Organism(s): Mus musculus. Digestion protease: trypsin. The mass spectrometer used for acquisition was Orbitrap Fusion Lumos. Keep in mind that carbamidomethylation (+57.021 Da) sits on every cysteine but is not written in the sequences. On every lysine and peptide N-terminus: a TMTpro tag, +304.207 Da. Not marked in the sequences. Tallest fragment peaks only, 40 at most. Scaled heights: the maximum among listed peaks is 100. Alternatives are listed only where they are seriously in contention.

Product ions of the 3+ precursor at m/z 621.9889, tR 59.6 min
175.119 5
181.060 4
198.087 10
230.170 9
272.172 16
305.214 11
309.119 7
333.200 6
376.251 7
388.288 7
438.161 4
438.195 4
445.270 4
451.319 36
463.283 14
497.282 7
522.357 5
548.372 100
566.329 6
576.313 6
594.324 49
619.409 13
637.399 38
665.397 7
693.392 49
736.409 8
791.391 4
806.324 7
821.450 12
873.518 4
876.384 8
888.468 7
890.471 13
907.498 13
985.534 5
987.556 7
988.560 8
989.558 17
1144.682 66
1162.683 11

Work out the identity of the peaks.
m/z 451.319: y1 +K
m/z 548.372: y2 +P
m/z 619.409: y3 +A
m/z 376.251: b1 +A
m/z 463.283: b2 +S
m/z 594.324: b3 +M
m/z 693.392: b4 +V
m/z 821.450: b5 +Q
m/z 445.270: b2-H2O
m/z 576.313: b3-H2O
m/z 890.471: b6-H3PO4
m/z 566.329: a3
m/z 665.397: a4
m/z 305.214: intact tag

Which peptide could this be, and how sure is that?
ASMVQS(ph)QEAPK
Confidence: near certain, 99%

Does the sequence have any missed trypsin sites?
No, none.

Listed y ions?
y1, y2 and y3.

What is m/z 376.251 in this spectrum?
The ion b1 gives the peak at m/z 376.251; it corresponds to the first residue (A), charge 1+.

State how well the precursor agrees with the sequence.
Calculated m/z 621.9892 implies an error of -0.5 ppm.